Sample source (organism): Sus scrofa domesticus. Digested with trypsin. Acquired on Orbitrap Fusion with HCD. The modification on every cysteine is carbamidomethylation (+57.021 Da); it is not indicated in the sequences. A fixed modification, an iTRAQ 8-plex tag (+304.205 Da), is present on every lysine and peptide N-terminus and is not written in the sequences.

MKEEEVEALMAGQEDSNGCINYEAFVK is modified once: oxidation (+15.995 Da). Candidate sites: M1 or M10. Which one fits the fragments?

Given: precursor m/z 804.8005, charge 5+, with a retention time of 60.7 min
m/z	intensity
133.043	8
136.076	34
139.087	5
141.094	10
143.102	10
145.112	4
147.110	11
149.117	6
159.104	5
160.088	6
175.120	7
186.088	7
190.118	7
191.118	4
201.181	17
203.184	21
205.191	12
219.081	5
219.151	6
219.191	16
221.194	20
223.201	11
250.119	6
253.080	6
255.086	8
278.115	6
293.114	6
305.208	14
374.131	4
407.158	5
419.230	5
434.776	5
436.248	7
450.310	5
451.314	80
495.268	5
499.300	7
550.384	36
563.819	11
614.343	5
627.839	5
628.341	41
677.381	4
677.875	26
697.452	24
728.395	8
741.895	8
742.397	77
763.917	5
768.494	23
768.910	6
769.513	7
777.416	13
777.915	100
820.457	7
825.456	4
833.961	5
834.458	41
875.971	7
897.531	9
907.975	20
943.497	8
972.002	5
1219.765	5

b5^2+ at 628.341, b7^2+ at 742.397 and b8^2+ at 777.915 can be explained by M10 but not by M1. The residue carrying it is M10: MKEEEVEALM(ox)AGQEDSNGCINYEAFVK.

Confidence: 99%
Peak labels:
133.043: Imm-C(cam)
136.076: Imm-Y
186.088: int(GQ)
219.081: int(M(ox)A)
250.119: int(NY-CO)
278.115: int(NY)
293.114: int(YE)
374.131: int(DSNG)
434.776: b2^2+
436.248: b1
451.314: y1
499.300: b3^2+
550.384: y2
563.819: b4^2+
628.341: b5^2+
677.875: b6^2+
697.452: y3
742.397: b7^2+
768.494: y4
768.910: b8-H2O^2+
777.915: b8^2+
825.456: b9-H2O^2+
834.458: b9^2+
897.531: y5
907.975: b10^2+
943.497: b11^2+
972.002: b12^2+